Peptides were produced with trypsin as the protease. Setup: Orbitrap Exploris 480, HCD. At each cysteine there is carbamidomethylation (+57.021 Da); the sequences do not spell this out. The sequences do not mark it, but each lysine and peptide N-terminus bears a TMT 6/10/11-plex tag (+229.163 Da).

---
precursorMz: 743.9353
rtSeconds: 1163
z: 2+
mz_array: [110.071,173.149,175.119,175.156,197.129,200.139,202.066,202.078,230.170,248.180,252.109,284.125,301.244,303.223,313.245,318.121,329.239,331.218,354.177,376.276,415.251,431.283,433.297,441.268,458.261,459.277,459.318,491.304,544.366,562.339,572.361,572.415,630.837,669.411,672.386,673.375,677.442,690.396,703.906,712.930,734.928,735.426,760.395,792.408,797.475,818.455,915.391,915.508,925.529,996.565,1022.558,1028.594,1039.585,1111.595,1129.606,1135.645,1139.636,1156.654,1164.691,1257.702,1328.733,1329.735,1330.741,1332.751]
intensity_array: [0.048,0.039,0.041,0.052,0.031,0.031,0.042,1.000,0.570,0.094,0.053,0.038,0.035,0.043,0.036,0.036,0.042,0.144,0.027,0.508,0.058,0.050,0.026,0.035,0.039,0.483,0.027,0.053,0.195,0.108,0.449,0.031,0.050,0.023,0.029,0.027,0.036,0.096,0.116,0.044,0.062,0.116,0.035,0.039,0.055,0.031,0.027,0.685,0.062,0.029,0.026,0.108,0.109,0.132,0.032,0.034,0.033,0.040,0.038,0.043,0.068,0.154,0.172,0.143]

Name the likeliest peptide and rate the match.
TQLPQQADK
Certainty: 0.99
Close rivals: none

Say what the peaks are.
y6 = 915.508; tag ion = 230.170; y1 = 376.276; b2 = 459.277; b3 = 572.361; a3 = 544.366; b1 = 331.218; b8 = 1111.595; parent-NH3 2+ = 735.426; y3 = 562.339; y7 = 1028.594; y4 = 690.396; b6 = 925.529; parent-H2O 2+ = 734.928; b5 = 797.475; y2 = 491.304; a2 = 431.283; a1 = 303.223; y8 = 1156.654; y6 2+ = 458.261; b2-H2O = 441.268; y8-NH3 = 1139.636; y5 = 818.455; b7 = 996.565; y4-H2O = 672.386; internal-PQQ = 354.177; y4-NH3 = 673.375; b4 = 669.411

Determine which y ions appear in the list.
y1, y2, y3, y4, y5, y6, y7 and y8.

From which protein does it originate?
DUF916 domain-containing protein (EU348_00705, A0A411DTW3, Chryseobacterium indologenes), residues 103 to 111 (not unique: other genes encoding it, 2).

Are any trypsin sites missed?
None were missed.